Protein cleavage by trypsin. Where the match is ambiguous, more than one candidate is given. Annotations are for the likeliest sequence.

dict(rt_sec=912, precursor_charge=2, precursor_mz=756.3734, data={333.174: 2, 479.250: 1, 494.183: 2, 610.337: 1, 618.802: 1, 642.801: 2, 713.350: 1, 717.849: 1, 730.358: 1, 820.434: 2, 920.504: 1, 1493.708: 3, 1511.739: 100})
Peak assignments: 333.174 = y3; 494.183 = b4; 618.802 = b11++; 820.434 = y7; 1511.739 = precursor
Rank 1: SYNEVVRPAYGEK (85%); alternatively other (15%)
Mods: none
Calculated monoisotopic mass: 1510.7416 Da
Precursor mass error: -6.2 ppm
Cleavage: one end was not made by the enzyme
Stretches of unproven order: S1-E4, R7-Y10, E12-K13